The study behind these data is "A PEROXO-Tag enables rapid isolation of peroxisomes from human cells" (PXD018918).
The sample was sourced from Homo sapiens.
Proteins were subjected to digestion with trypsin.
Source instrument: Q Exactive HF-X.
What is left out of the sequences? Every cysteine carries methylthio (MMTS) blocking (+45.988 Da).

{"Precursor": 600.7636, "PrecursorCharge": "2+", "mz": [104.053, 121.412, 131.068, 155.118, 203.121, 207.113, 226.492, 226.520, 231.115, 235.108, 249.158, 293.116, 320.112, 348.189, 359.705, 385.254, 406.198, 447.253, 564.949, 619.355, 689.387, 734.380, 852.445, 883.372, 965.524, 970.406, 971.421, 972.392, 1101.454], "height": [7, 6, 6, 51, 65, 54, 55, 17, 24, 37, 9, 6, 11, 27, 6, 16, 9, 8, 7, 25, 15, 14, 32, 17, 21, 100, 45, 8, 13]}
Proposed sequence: VMSCDSFPIR, confident
Formula: C50H81N13O15S3
Matched intensity: 40%
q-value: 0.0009
From protein: Zinc finger CCCH-type antiviral protein 1 (ZC3HAV1, Q7Z2W4)
Neutral mass: 1199.513 Da
Order taken from the database: S6-F7, P8-R10
Assignments:
m/z 970.406: y(8)
m/z 203.121: a(2)
m/z 619.355: y(5)
m/z 231.115: b(2)
m/z 883.372: y(7)
m/z 385.254: y(3)
m/z 734.380: y(6)
m/z 1101.454: y(9)
m/z 104.053: imm M